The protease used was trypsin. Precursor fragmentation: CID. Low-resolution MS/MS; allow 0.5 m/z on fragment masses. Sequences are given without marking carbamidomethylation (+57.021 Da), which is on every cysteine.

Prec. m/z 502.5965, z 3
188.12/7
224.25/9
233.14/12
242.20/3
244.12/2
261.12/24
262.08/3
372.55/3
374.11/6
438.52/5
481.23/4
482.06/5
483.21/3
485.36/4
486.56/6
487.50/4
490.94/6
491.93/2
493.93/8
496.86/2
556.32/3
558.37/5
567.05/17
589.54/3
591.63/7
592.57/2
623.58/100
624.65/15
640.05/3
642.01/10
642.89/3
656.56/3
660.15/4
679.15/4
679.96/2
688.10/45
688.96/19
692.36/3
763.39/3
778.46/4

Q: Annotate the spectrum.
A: 224.25 y2, 233.14 a2, 261.12 b2, 374.11 b3, 438.52 y7²⁺, 485.36 b4-NH3, 493.93 y8-H2O²⁺, 567.05 y9²⁺, 623.58 y10²⁺, 642.01 b10²⁺, 688.10 y11²⁺, 778.46 b6

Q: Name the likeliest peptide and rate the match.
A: MELQEM(+15.99)QLK(+6.02)EAK(+6.02)
Reliability: 99%
Other candidates: nothing close